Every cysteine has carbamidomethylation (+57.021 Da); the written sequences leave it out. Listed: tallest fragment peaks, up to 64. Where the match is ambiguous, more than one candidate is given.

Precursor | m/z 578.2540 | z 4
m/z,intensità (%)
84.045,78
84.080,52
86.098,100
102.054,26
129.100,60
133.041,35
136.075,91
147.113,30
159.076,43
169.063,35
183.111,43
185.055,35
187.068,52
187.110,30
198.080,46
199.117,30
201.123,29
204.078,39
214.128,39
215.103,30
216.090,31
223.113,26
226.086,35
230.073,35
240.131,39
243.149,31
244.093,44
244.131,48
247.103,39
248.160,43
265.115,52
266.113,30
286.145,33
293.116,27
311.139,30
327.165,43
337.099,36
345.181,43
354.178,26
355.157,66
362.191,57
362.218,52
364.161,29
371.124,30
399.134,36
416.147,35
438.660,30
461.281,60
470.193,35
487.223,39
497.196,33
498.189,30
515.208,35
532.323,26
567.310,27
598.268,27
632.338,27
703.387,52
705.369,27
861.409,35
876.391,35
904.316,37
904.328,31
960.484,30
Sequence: ADDNVVDAEYEEVNDDQNKK [90%]
Modified residues: none; Formula: C94H144N26O42; Backbone bonds with an ion: 7 of 19; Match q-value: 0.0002; Protein match: Chaperone protein DnaK (dnaK, P17820); Residues: 592-611; Taxon: Bacillus subtilis; Precursor neutral mass: 2308.987 Da; Order not shown by the fragments: A1-D2, D3-N4, V6-E12, N14-D15, D16-K19
Peak assignments: 136.075 -> imm(Y), 84.045 -> imm(E-H2O), 187.068 -> b2, 84.080 -> imm(K-NH3), 159.076 -> a2, 416.147 -> b4, 169.063 -> b2-H2O, 515.208 -> b5, 861.409 -> y7, 497.196 -> b5-H2O, 147.113 -> y1, 498.189 -> b5-NH3, 960.484 -> y8, 632.338 -> y5

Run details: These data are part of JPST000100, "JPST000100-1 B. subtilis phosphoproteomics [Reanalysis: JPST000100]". Origin (species): Bacillus subtilis. Sample conditions: extract: phosphopeptide enrichment. The enzyme used for digestion was trypsin. Recorded on TripleTOF 5600.